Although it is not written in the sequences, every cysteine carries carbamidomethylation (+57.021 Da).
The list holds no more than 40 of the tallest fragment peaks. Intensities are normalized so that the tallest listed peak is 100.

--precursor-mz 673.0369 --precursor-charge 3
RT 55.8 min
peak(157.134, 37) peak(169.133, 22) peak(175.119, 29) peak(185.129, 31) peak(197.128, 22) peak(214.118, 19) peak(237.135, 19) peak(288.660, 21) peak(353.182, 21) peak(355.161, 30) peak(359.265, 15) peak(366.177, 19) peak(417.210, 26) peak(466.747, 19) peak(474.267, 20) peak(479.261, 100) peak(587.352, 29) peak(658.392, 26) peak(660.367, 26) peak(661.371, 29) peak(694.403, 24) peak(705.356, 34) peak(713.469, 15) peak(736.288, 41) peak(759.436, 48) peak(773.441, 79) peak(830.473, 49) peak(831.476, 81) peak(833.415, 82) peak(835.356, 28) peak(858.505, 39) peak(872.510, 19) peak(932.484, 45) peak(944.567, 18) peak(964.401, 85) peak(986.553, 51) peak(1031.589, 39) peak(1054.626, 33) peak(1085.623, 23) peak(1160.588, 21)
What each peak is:
- 359.265: y3 +LVK
- 773.441: y7
- 872.510: y8 +V
- 986.553: y9 +N
- 1085.623: y10 +V
- 237.135: b2 +HV
- 366.177: b3 +E
- 479.261: b4 +I
- 288.660: b5^2+ +P
- 705.356: b6 +E
- 353.182: b6^2+
- 833.415: b7 +Q
- 417.210: b7^2+
- 932.484: b8 +V
- 466.747: b8^2+
- 214.118: internal VN
- 355.161: internal PEQ
Ranking:
1. HVEIPEQVVNVGDEILVK [0.99]
Molecular formula: C90H149N23O29
Precursor mass error: -0.1 ppm
Cleavages seen: 11 of 17
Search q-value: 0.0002
Protein's organism: Frankia alni
Neutral mass: 2016.089 Da
Residues whose order the peaks leave open: H1-V2, G12-I15, L16-K18

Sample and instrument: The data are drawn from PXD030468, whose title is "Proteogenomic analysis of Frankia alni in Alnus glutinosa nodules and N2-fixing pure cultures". The sample analysed here came from Frankia alni. Proteogenomic comparison of the nitrogen-fixing actinobacterium Frankia alni in symbiosis (Alnus glutinosa root nodules, 21 days after inoculation) with nitrogen-replete pure cultures grown on propionate and ammonium. Proteins were quantified by spectral counting to find those more or less abundant in nodules. Experimental condition: strain: ACN14a. Proteins were cut into peptides with trypsin. The mass spectrometer used for acquisition was Q Exactive HF.